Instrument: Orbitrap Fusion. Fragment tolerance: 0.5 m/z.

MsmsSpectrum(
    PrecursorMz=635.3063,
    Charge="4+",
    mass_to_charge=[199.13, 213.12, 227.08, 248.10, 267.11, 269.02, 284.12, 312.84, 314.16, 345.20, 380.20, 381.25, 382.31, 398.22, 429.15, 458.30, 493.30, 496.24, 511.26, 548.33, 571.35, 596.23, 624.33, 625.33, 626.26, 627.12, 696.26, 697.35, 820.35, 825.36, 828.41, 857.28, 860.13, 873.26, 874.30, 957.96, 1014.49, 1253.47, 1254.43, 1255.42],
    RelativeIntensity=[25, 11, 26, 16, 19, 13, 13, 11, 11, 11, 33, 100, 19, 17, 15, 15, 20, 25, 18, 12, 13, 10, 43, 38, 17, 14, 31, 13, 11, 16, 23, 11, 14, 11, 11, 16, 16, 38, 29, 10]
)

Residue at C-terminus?
Lysine (K)

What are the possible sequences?
ILEHMPVSNQK(+8)PDTDEAEDPEK(+8)
Confidence: 99%
Other contenders: nothing close

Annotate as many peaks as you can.
284.12 y2; 381.25 y3; 496.24 y4; 625.33 y5; 696.26 y6; 825.36 y7; 1253.47 y11; 860.13 y15 2+; 227.08 b2; 493.30 b4; 624.33 b5; 312.84 b5 2+; 820.35 b7; 511.26 b9 2+; 857.28 b15 2+; 267.11 y2-NH3; 1014.49 y18-H2O 2+; 199.13 a2; 382.31 y3 iso1; 626.26 y5 iso1; 697.35 y6 iso1; 1254.43 y11 iso1

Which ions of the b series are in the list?
b2, b4, b5, b7, b9 and b15.

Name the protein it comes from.
Probable ATP-dependent RNA helicase DDX23 (DDX23, Q9BUQ8), residues 566 to 587.